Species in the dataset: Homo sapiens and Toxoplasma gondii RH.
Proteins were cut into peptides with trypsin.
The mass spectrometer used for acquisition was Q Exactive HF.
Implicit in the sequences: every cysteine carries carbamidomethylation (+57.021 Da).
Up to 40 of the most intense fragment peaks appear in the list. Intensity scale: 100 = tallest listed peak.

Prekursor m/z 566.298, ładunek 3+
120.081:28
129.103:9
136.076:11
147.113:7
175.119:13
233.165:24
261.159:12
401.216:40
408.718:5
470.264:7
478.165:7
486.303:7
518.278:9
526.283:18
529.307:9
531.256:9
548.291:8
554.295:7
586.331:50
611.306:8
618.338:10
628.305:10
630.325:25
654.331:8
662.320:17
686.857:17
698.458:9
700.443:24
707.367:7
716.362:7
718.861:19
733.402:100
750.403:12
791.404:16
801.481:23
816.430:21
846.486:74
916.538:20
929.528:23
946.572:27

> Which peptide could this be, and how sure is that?
FLISENM[Oxidation]LFGKPER
How sure: 99%

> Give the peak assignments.
175.119 (y1 +R), 401.216 (y3 +PE), 529.307 (y4 +K), 586.331 (y5 +G), 733.402 (y6 +F), 846.486 (y7 +L), 662.320 (y11^2), 718.861 (y12^2 +I), 261.159 (b2 +FL), 929.528 (y8-64), 630.325 (y11-64^2), 233.165 (a2), 120.081 (imm(F))

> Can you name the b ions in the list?
b2.

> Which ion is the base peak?
Identity of m/z 733.402: y6 - the last 6 residues (FGKPER), charge 1+.

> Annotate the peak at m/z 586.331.
The peak at m/z 586.331 is y5: the last 5 residues (GKPER), charge 1+.

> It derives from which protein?
Aminotransferase, class V superfamily protein (TGVEG_300120, B9QQB8, Toxoplasma gondii), residues 813 to 826; the same sequence is also encoded elsewhere (other genes: 1).